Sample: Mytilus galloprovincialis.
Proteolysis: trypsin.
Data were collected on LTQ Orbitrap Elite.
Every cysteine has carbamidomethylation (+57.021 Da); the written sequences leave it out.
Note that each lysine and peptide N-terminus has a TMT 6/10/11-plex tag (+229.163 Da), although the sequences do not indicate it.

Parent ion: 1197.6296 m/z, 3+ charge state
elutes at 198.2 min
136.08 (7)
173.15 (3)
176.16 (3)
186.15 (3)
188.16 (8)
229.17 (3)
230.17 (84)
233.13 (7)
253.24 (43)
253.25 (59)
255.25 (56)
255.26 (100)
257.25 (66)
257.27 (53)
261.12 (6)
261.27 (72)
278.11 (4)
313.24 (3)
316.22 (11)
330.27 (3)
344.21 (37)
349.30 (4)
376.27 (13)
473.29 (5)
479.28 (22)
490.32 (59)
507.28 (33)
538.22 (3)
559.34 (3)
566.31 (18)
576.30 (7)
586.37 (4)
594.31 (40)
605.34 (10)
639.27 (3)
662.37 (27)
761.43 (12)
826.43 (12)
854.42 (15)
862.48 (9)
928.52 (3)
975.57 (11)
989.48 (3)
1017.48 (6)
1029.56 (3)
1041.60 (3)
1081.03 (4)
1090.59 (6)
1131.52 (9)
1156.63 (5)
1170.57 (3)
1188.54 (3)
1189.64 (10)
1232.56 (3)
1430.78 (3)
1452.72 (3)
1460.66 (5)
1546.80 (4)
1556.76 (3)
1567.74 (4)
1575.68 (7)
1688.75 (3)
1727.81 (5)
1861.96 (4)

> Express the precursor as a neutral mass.
It comes to 3589.867 Da, via (m/z − 1.00728) × 3.

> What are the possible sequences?
1. NYSPYYNTIDDLKDQIVDLTVGN(deam)NK (0.99)

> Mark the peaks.
Imm-Y (136.08); cleaved tag (230.17); a1+ (316.22); b1+ (344.21); y1+ (376.27); y2-NH3+ (473.29); a2+ (479.28); y2+ (490.32); b2+ (507.28); internal PYYN (538.22); a3+ (566.31); b3-H2O+ (576.30); internal DLK (586.37); b3+ (594.31); y3+ (605.34); internal PYYNT (639.27); y4+ (662.37); y5+ (761.43); a5+ (826.43); b5+ (854.42); y6+ (862.48); y7+ (975.57); a6+ (989.48); b6+ (1017.48); b14++ (1081.03); y8+ (1090.59); b7+ (1131.52); y9+ (1189.64); b8+ (1232.56); y11+ (1430.78); b10+ (1460.66)

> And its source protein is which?
Keratin, type I cytoskeletal 9 (KRT9, P35527, Homo sapiens), residues 200 to 224.

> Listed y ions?
y1, y2, y3, y4, y5, y6, y7, y8, y9 and y11.